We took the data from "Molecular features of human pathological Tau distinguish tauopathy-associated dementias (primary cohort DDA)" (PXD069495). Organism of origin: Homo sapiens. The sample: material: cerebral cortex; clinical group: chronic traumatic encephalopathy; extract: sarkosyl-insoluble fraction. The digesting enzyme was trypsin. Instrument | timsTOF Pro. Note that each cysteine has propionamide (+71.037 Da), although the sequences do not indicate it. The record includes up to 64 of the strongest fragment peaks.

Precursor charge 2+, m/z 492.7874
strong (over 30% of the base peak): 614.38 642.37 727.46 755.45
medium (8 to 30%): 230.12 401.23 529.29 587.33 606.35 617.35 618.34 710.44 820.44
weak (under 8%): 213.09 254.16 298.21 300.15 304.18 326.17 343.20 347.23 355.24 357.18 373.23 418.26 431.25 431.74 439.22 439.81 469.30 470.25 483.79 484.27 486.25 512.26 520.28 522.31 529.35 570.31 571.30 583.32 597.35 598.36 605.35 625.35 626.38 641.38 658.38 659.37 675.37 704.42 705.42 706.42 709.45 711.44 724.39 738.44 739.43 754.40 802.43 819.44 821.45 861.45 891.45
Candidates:
1. RPFQLLPN (near certain, 99%)
Formula: C46H73N13O11
Monoisotopic mass: 983.5553 Da
Error: +5.1 ppm
Intensity explained: 62%
Source protein: Isoform 3 of Arf-GAP with GTPase, ANK repeat and PH domain-containing protein 3 (AGAP3, Q96P47-3)
Fragment assignments:
230.12  y2
343.20  y3
254.16  b2
401.23  b3
529.29  b4
642.37  b5
755.45  b6
213.09  y2-NH3
326.17  y3-NH3
512.26  b4-NH3
625.35  b5-NH3
738.44  b6-NH3
373.23  a3
614.38  a5
727.46  a6
483.79  prec-H2O++
484.27  prec-NH3++
355.24  QLL internal